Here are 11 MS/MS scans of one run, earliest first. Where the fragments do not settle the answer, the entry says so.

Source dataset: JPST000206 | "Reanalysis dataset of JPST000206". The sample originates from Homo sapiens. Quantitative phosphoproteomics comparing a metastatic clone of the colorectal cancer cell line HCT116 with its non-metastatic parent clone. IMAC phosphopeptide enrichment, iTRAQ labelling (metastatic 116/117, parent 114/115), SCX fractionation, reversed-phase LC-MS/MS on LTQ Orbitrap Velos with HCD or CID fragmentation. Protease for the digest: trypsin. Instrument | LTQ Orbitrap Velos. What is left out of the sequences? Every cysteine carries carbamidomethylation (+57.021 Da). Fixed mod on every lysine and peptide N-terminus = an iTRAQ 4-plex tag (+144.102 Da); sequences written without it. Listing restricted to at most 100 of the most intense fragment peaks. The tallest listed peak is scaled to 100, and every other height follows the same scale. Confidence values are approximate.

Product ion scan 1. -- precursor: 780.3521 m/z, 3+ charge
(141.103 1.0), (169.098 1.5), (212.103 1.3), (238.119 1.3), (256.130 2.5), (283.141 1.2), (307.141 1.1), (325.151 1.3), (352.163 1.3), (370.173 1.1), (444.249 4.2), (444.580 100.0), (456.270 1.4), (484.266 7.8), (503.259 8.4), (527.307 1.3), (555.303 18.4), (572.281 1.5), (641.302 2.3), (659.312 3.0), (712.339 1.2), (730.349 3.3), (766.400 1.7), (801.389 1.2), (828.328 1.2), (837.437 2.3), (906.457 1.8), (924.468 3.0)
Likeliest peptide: GGPGAAPGGASPASSSSAASS[+79.9663]PSSGR
Probability: 85%
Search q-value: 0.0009; Stretches of unproven order: G1-A5, P7-G9, P12-A18, A19-S21, P22-R26
Identified fragments: 555.303 is b6, 503.259 is y5, 484.266 is b5, 730.349 is y8-H3PO4, 924.468 is b11, 659.312 is y7-H3PO4, 256.130 is internal-ASP, 837.437 is b10, 906.457 is b11-H2O, 766.400 is b9, 572.281 is y6-H3PO4, 456.270 is a5, 527.307 is a6, 238.119 is internal-ASP-H2O, 212.103 is internal-GPG, 283.141 is internal-GPGA, 801.389 is y9-H3PO4, 828.328 is y8, 370.173 is internal-PGGAS

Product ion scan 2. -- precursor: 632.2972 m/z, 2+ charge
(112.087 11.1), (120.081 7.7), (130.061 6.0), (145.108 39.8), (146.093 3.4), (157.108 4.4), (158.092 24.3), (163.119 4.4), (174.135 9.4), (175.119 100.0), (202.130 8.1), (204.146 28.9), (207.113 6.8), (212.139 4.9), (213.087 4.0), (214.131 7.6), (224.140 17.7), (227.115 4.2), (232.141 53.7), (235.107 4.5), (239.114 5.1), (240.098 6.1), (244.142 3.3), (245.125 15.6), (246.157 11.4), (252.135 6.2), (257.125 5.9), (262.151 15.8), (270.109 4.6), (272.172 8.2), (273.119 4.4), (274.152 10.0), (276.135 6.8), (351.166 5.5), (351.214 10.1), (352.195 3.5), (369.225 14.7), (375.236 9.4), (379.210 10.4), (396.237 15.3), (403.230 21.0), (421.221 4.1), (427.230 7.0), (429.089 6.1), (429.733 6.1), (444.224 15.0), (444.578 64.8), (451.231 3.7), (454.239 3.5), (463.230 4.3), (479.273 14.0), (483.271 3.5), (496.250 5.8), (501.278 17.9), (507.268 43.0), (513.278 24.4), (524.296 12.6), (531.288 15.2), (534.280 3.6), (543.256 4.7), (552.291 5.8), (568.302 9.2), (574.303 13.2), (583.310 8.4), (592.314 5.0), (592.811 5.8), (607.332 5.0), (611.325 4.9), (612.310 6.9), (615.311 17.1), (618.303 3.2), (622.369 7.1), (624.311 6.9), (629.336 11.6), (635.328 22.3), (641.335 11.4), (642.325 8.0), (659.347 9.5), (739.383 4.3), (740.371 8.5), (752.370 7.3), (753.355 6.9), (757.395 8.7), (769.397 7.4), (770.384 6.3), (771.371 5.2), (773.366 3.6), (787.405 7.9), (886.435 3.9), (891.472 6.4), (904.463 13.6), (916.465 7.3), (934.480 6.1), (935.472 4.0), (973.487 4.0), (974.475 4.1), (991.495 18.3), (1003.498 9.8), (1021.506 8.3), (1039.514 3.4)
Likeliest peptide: SFQQSS[+79.9663]LSR
Probability: 55%
Runners-up: SFQQS[+79.9663]SLSR (confidence 40%)
Identified fragments, assuming the first: 175.119 is y1, 232.141 is b1, 507.268 is b3, 145.108 is tag ion, 204.146 is a1, 158.092 is y1-NH3, 635.328 is b4, 991.495 is b8-H3PO4, 262.151 is y2, 245.125 is y2-NH3, 531.288 is y5-H3PO4, 479.273 is a3, 904.463 is b7-H3PO4, 112.087 is immonium R-NH3, 379.210 is b2, 351.214 is a2, 659.347 is y6-H3PO4, 375.236 is y3, 583.310 is precursor-H3PO4++, 787.405 is y7-H3PO4, 120.081 is immonium F, 934.480 is y8-H3PO4, 607.332 is a4, 157.108 is y1-H2O, 935.472 is y8-H3PO4 iso1, 244.142 is y2-H2O, 618.303 is b4-NH3

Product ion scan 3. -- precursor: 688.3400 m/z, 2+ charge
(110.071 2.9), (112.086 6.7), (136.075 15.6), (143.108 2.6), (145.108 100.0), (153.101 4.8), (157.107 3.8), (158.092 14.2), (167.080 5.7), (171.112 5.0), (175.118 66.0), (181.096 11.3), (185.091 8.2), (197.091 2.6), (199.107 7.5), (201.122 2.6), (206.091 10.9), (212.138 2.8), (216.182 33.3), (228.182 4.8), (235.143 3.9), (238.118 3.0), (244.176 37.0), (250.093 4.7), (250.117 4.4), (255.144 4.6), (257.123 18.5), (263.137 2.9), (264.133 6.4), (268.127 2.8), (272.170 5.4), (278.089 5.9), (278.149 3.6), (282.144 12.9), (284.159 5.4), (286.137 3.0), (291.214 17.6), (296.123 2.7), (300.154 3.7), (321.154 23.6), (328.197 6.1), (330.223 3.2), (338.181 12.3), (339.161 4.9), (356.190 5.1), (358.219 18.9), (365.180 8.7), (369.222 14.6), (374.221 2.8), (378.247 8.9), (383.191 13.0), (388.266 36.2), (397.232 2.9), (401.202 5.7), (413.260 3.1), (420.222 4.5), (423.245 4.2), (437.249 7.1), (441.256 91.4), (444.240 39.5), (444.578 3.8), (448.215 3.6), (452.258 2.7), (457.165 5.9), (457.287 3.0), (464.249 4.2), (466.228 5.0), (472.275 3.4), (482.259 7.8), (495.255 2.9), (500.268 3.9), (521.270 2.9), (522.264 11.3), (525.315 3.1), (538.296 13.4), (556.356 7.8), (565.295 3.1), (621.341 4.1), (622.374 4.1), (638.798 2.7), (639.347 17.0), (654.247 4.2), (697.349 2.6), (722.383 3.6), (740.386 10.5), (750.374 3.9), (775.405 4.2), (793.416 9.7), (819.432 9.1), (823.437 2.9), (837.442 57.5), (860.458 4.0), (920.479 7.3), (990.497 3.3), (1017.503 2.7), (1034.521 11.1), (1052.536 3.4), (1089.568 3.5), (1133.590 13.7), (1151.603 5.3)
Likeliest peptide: VNT[+79.9663]PTTTVYR
Probability: 99%
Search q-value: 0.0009; Stretches of unproven order: none
Identified fragments: 145.108 is tag ion, 441.256 is b3-H3PO4, 175.118 is y1, 837.442 is y7, 244.176 is b1, 216.182 is a1, 321.154 is y2-NH3, 358.219 is b2, 639.347 is y5, 136.075 is immonium Y, 158.092 is y1-NH3, 538.296 is y4, 282.144 is internal-PTT-H2O, 338.181 is y2, 181.096 is internal-PT-H2O, 1034.521 is y9-H3PO4, 740.386 is y6, 819.432 is y7-H2O, 199.107 is internal-PT, 920.479 is y8-H3PO4, 437.249 is y3, 112.086 is immonium R-NH3, 401.202 is internal-PTTT, 171.112 is internal-PT-CO, 420.222 is y3-NH3, 500.268 is internal-PTTTV, 235.143 is internal-VY-CO, 157.107 is y1-H2O, 300.154 is internal-PTT, 722.383 is y6-H2O, 330.223 is a2, 263.137 is internal-VY, 521.270 is y4-NH3, 201.122 is internal-TV

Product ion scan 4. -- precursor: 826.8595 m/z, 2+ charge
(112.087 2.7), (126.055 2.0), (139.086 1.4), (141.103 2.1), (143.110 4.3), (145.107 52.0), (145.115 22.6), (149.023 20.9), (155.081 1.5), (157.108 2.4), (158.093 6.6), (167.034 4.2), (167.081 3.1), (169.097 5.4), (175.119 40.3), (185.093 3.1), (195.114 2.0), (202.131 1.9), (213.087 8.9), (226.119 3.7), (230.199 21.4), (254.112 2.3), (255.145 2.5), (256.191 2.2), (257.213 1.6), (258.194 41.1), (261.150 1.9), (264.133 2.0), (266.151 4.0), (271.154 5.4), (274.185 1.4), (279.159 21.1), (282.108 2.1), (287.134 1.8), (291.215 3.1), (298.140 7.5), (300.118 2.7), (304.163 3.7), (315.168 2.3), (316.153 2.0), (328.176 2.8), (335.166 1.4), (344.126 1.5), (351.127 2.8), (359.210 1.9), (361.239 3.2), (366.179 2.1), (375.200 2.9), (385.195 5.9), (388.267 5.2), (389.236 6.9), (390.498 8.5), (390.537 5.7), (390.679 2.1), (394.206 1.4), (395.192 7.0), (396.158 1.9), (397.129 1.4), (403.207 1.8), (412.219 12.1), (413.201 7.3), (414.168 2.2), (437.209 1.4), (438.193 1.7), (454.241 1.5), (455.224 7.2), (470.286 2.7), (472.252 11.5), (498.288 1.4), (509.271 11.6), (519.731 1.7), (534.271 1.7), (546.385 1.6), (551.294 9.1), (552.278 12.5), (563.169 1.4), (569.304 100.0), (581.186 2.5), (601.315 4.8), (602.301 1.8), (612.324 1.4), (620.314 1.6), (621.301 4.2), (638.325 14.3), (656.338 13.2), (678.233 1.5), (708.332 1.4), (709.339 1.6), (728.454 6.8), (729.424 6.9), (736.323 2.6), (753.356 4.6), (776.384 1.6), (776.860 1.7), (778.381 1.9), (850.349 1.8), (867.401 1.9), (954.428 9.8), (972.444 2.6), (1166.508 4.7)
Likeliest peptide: IMPDSNDS[+79.9663]PPAER
Probability: 98%
Stretches of unproven order: P3-D4, S5-S8
Identified fragments: 569.304 is y5, 145.107 is tag ion, 258.194 is b1, 175.119 is y1, 230.199 is a1, 638.325 is y6-H3PO4, 552.278 is y5-NH3, 472.252 is y4, 954.428 is y9-H3PO4, 551.294 is y5-H2O, 213.087 is internal-PD, 298.140 is internal-PAE, 455.224 is y4-NH3, 395.192 is internal-PPAE, 389.236 is b2, 158.093 is y1-NH3, 169.097 is internal-PA, 601.315 is b4, 1166.508 is y11-H3PO4, 753.356 is y7-H3PO4, 266.151 is internal-PPA, 304.163 is y2, 361.239 is a2, 185.093 is internal-PD-CO, 375.200 is y3, 300.118 is internal-PDS, 112.087 is immonium R-NH3, 157.108 is y1-H2O, 414.168 is internal-PDSN, 282.108 is internal-PDS-H2O, 141.103 is internal-PA-CO, 195.114 is internal-PP, 867.401 is y8-H3PO4, 287.134 is y2-NH3, 344.126 is internal-MPD, 454.241 is y4-H2O

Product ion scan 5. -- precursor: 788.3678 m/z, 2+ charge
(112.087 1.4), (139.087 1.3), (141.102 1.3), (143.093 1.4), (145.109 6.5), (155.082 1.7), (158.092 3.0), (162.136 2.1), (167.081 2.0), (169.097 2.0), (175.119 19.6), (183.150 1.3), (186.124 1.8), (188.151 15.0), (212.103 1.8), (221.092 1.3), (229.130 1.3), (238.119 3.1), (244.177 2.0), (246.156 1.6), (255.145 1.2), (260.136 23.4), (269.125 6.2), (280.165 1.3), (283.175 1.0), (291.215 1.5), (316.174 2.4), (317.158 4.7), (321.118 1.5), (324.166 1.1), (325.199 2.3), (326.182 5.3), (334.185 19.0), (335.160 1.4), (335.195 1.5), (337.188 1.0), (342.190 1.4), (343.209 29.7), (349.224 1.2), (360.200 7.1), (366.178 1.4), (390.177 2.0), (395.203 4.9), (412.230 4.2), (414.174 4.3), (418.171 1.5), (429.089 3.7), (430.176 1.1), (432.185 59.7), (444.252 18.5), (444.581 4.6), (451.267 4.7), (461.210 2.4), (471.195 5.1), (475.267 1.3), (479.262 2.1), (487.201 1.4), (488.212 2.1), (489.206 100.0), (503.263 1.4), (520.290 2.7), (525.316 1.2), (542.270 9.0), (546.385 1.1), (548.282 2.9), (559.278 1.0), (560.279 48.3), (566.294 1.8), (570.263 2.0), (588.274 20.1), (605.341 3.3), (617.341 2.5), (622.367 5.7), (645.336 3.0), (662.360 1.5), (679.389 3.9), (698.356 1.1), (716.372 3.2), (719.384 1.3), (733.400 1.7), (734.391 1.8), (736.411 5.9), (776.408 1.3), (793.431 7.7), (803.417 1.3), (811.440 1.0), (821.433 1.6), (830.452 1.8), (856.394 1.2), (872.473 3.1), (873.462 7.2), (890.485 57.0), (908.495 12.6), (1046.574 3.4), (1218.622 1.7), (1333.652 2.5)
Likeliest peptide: DGDGVPGGGPLS[+79.9663]PAR
Probability: 99%
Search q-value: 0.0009; Stretches of unproven order: P6-G9, P10-S12
Identified fragments: 489.206 is b4, 432.185 is b3, 890.485 is y10-H3PO4, 560.279 is a5, 343.209 is y3, 260.136 is b1, 588.274 is b5, 175.119 is y1, 793.431 is y9-H3PO4, 145.109 is tag ion, 269.125 is internal-PGGG, 736.411 is y8-H3PO4, 622.367 is y6-H3PO4, 326.182 is y3-NH3, 471.195 is b4-H2O, 317.158 is b2, 414.174 is b3-H2O, 412.230 is y4-H3PO4, 679.389 is y7-H3PO4, 1046.574 is y12-H3PO4, 158.092 is y1-NH3, 461.210 is a4, 325.199 is y3-H2O, 479.262 is internal-PGGGPL, 169.097 is internal-PA, 570.263 is b5-H2O, 212.103 is internal-PGG, 1218.622 is y14-H3PO4, 155.082 is internal-PG, 246.156 is y2, 112.087 is immonium R-NH3, 366.178 is internal-PGGGP, 141.102 is internal-PA-CO, 229.130 is y2-NH3, 525.316 is y5-H3PO4, 856.394 is b9

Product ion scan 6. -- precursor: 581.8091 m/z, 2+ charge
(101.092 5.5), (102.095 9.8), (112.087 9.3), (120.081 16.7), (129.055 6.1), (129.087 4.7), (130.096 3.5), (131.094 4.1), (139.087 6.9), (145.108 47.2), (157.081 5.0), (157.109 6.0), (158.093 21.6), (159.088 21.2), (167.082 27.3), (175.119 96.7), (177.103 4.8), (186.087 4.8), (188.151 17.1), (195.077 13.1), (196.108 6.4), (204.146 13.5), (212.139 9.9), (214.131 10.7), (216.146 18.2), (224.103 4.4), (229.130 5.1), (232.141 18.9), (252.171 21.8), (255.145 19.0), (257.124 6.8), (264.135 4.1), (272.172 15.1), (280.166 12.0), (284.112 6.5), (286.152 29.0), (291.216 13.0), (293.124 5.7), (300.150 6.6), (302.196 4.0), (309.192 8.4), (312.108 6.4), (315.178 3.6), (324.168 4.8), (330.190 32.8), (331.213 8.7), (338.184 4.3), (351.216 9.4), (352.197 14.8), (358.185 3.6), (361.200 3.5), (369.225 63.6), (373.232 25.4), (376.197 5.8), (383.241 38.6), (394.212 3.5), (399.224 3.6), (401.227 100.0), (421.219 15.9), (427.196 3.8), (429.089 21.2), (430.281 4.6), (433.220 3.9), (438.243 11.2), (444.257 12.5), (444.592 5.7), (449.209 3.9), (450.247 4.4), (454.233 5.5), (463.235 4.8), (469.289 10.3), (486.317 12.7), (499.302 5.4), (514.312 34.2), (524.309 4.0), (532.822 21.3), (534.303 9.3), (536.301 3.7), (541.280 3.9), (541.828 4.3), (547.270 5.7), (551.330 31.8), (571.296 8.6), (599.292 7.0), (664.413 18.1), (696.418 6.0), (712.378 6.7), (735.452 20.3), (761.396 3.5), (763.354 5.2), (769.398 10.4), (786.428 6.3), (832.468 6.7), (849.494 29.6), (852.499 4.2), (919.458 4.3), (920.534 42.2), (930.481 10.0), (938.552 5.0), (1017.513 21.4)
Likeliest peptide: ANALLS[+79.9663]PPR
Probability: 99%
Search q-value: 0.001; Stretches of unproven order: L5-S6
Identified fragments: 401.227 is b3, 175.119 is y1, 369.225 is y3, 145.108 is tag ion, 514.312 is b4, 330.190 is b2, 551.330 is y5-H3PO4, 849.494 is y8-H3PO4, 373.232 is a3, 158.093 is y1-NH3, 532.822 is precursor-H3PO4++, 735.452 is y7-H3PO4, 255.145 is y2-NH3, 216.146 is b1, 664.413 is y6-H3PO4, 188.151 is a1, 272.172 is y2, 352.197 is y3-NH3, 486.317 is a4, 438.243 is y4-H3PO4, 351.216 is y3-H2O, 112.087 is immonium R-NH3, 696.418 is b6-H3PO4, 157.109 is y1-H2O, 186.087 is internal-NA, 302.196 is a2

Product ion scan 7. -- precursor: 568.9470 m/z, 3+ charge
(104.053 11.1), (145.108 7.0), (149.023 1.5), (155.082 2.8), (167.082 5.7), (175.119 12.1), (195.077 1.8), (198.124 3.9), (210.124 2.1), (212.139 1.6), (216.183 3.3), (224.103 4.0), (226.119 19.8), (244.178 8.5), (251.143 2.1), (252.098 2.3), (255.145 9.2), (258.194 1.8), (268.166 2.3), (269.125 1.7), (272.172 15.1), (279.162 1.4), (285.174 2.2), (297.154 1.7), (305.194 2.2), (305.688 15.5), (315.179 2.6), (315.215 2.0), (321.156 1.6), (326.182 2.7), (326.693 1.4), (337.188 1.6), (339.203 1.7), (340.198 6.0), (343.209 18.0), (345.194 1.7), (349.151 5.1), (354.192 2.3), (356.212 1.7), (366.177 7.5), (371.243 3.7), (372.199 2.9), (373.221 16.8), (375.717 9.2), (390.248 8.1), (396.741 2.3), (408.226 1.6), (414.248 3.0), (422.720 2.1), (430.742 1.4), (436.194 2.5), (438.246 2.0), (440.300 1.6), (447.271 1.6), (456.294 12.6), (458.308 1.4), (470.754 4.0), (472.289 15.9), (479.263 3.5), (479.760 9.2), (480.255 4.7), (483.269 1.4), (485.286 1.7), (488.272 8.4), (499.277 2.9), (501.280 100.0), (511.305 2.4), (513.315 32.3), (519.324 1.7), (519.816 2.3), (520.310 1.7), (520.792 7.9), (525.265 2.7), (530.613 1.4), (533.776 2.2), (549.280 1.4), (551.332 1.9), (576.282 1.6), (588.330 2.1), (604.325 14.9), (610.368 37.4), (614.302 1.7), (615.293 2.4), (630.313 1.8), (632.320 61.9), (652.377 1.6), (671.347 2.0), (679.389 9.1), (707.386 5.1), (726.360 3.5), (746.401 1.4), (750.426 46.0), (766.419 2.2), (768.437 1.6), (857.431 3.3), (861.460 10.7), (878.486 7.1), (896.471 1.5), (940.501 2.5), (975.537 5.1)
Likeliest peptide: VEQMPQAS[+79.9663]PGLAPR
Probability: 99%
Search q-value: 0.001; Stretches of unproven order: P5-Q6, A7-S8
Identified fragments: 501.280 is b3, 632.320 is b4, 750.426 is y8-H3PO4, 610.368 is y6, 513.315 is y5, 226.119 is internal-PQ, 343.209 is y3, 373.221 is b2, 305.688 is y6++, 272.172 is y2, 604.325 is a4, 456.294 is y4, 175.119 is y1, 104.053 is immonium M, 255.145 is y2-NH3, 375.717 is y8-H3PO4++, 679.389 is y7-H3PO4, 244.178 is b1, 488.272 is y10-H3PO4++, 878.486 is y9-H3PO4, 145.108 is tag ion, 340.198 is y7-H3PO4++, 975.537 is y10-H3PO4, 198.124 is internal-PQ-CO, 857.431 is b6, 216.183 is a1, 155.082 is internal-PG, 326.182 is y3-NH3, 615.293 is b4-NH3, 268.166 is internal-PGL, 339.203 is internal-PGLA, 297.154 is internal-PQA, 483.269 is b3-H2O

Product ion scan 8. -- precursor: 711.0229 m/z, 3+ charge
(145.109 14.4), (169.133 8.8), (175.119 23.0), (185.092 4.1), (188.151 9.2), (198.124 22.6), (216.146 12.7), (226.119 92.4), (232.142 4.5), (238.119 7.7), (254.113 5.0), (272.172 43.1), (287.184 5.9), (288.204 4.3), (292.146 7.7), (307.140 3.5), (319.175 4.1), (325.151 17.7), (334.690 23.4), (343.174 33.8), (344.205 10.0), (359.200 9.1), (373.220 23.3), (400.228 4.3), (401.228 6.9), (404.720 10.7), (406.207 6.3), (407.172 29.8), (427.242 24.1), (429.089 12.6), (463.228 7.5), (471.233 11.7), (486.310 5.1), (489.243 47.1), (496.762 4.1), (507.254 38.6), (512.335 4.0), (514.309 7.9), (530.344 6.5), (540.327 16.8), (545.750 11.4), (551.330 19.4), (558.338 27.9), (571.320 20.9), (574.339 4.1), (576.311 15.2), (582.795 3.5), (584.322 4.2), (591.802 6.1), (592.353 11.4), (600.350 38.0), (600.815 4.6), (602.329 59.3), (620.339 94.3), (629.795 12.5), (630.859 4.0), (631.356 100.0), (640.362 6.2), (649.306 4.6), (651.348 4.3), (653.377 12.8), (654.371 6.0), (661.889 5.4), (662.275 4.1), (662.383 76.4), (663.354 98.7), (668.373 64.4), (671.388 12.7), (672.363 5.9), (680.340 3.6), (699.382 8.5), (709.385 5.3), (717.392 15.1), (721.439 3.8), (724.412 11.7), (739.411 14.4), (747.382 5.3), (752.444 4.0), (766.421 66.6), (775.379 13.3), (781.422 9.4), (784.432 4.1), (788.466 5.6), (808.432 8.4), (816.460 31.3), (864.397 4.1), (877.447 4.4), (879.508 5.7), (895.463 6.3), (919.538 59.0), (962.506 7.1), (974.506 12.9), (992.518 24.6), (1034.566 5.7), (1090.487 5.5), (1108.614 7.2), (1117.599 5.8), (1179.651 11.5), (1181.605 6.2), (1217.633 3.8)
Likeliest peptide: SSSTLPVPQPSS[+79.9663]APPTPTR
Probability: 85%
Runners-up: SSSTLPVPQPS[+79.9663]SAPPTPTR (confidence 10%)
Stretches of unproven order: P8-Q9, P10-S12, P15-T16, P17-T18
Identified fragments, assuming the first: 620.339 is b5, 668.373 is y6, 602.329 is b5-H2O, 489.243 is b4-H2O, 507.254 is b4, 816.460 is b7, 992.518 is y10-H3PO4, 334.690 is y6++, 373.220 is y3, 175.119 is y1, 571.320 is y5, 717.392 is b6, 145.109 is tag ion, 739.411 is y7, 592.353 is a5, 545.750 is y10++, 404.720 is y8-H3PO4++, 699.382 is b6-H2O, 808.432 is y8-H3PO4, 406.207 is b3, 895.463 is y9-H3PO4, 788.466 is a7, 1090.487 is y10, 649.306 is y12-H2O++, 232.142 is b1, 651.348 is y6-NH3, 496.762 is y10-H3PO4++, 319.175 is b2, 1217.633 is y12-H3PO4

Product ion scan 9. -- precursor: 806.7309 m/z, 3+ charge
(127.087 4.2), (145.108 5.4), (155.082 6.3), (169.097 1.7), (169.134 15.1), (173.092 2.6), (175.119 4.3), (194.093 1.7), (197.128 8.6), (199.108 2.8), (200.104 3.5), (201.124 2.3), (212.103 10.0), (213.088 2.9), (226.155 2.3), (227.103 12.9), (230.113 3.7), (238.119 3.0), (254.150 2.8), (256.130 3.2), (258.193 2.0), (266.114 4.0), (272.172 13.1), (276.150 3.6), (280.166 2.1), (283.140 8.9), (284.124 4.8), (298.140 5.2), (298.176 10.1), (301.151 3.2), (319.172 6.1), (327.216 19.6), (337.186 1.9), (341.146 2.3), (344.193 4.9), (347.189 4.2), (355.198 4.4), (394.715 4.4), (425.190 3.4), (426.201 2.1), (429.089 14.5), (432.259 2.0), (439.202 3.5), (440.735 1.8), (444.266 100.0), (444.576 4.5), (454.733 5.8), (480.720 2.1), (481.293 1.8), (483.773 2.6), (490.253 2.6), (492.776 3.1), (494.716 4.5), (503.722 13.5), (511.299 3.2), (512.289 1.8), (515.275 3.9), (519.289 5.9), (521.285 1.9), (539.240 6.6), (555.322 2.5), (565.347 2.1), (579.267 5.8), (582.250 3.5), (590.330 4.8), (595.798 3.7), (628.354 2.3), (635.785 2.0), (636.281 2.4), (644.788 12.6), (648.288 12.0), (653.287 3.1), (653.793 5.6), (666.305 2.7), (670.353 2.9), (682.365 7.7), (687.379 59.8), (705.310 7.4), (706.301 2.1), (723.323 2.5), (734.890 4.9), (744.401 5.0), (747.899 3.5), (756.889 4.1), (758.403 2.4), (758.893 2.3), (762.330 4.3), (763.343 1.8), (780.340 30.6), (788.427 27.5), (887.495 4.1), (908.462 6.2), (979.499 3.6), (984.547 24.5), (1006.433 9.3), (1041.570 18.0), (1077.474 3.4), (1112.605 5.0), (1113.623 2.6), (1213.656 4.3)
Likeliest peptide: LS[+79.9663]PGSGGPEAQTAGPVTPASISGR
Probability: 99%
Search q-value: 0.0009; Stretches of unproven order: P3-G4, S5-G6, P8-E9, S22-G23
Identified fragments: 687.379 is y7, 780.340 is b7, 788.427 is y8, 984.547 is y10, 327.216 is b2-H3PO4, 1041.570 is y11, 169.134 is internal-PV-CO, 227.103 is internal-PE, 648.288 is b5-H2O, 298.176 is internal-PVT, 212.103 is internal-GGP, 1006.433 is b9, 283.140 is internal-AQT-H2O, 197.128 is internal-PV, 682.365 is b7-H3PO4, 705.310 is b6-H2O, 155.082 is internal-PG, 908.462 is b9-H3PO4, 319.172 is y3, 519.289 is y5, 579.267 is b4, 145.108 is tag ion, 298.140 is internal-PEA, 1112.605 is y12, 344.193 is y7++, 590.330 is y6, 284.124 is internal-GPE, 394.715 is y8++, 355.198 is internal-GPVT, 1213.656 is y13, 762.330 is b7-H2O, 175.119 is y1, 127.087 is internal-PG-CO, 887.495 is y9, 266.114 is internal-GPE-H2O, 230.113 is internal-QT, 979.499 is b10-H3PO4, 200.104 is internal-AQ, 425.190 is b2, 1077.474 is b10, 256.130 is internal-PAS, 301.151 is internal-AQT, 492.776 is y10++, 238.119 is internal-PAS-H2O, 670.353 is y7-NH3, 199.108 is internal-TP, 254.150 is internal-GPV, 173.092 is internal-TA, 483.773 is y10-H2O++, 1113.623 is y12 iso1, 723.323 is b6, 341.146 is internal-GGPE, 201.124 is internal-VT, 706.301 is b6-H2O iso1, 280.166 is internal-PVT-H2O, 426.201 is internal-PEAQ, 258.193 is b1, 432.259 is y4, 521.285 is y11++, 481.293 is b4-H3PO4, 763.343 is b7-H2O iso1, 169.097 is internal-PA

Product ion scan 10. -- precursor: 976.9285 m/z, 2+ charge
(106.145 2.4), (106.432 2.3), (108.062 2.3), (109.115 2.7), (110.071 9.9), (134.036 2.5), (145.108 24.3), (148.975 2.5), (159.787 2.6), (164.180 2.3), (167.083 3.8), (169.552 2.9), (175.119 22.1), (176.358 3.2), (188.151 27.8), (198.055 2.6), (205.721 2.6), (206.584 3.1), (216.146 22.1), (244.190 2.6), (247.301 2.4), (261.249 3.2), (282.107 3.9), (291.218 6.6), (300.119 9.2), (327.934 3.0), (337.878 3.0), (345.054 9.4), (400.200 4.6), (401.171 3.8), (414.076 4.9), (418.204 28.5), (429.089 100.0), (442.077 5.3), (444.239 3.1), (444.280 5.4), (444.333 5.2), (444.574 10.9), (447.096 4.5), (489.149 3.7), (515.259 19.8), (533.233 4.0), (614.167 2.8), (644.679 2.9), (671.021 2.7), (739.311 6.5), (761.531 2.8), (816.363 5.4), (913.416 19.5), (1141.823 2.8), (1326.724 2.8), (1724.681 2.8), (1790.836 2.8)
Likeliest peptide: APSDTGSLS[+79.9663]PPWDQDR
Probability: 65%
Runners-up: APSDTGS[+79.9663]LSPPWDQDR (confidence 15%); APSDT[+79.9663]GSLSPPWDQDR (confidence 10%)
Identified fragments, assuming the first: 418.204 is y3, 188.151 is a1, 145.108 is tag ion, 216.146 is b1, 175.119 is y1, 515.259 is b4, 913.416 is y7, 300.119 is internal-PSD, 739.311 is internal-PPWDQD, 816.363 is y6, 400.200 is y3-H2O, 533.233 is y4, 282.107 is internal-PSD-H2O, 401.171 is internal-PSDT

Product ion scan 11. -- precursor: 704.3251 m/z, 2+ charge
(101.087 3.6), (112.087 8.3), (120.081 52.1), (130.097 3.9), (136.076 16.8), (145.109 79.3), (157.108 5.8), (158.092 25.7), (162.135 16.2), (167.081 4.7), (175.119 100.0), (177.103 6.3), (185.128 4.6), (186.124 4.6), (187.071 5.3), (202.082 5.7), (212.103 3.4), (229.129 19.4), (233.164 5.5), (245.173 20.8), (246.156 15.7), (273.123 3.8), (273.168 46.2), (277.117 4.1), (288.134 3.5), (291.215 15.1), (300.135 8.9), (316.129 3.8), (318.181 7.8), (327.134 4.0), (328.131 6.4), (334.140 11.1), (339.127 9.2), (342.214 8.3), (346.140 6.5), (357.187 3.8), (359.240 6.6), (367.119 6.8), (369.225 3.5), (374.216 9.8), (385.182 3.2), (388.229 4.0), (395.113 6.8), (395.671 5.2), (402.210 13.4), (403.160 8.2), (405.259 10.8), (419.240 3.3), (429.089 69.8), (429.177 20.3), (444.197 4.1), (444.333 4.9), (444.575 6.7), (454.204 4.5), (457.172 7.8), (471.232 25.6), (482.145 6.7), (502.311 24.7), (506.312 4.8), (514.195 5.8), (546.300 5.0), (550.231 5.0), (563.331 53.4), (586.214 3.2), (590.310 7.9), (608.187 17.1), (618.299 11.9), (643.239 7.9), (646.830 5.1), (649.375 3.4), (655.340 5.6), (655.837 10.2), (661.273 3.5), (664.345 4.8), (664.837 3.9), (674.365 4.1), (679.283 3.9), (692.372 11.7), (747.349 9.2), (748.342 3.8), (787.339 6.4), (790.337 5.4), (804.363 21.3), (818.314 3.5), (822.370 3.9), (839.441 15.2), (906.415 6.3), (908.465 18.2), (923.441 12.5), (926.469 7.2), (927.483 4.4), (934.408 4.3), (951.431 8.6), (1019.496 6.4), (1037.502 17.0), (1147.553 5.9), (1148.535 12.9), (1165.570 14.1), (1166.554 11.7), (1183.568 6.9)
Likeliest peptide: QES[+79.9663]FEGFIAR
Probability: 99%
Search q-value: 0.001; Stretches of unproven order: none
Identified fragments: 175.119 is y1, 145.109 is tag ion, 563.331 is y5, 120.081 is immonium F, 273.168 is b1, 158.092 is y1-NH3, 471.232 is b3-H3PO4, 804.363 is b6-H3PO4, 245.173 is a1, 229.129 is y2-NH3, 908.465 is y8-H3PO4, 1037.502 is y9-H3PO4, 246.156 is y2, 839.441 is y7, 402.210 is b2, 618.299 is b4-H3PO4, 692.372 is y6, 334.140 is internal-FEG, 374.216 is a2, 747.349 is b5-H3PO4, 951.431 is b7-H3PO4, 112.087 is immonium R-NH3, 342.214 is y3-NH3, 318.181 is internal-GFI, 359.240 is y3, 157.108 is y1-H2O, 655.340 is precursor-H3PO4++, 187.071 is internal-EG, 546.300 is y5-NH3, 506.312 is y4, 185.128 is internal-IA, 674.365 is y6-H2O, 277.117 is internal-FE, 748.342 is b5-H3PO4 iso1, 316.129 is internal-FEG-H2O, 385.182 is b2-NH3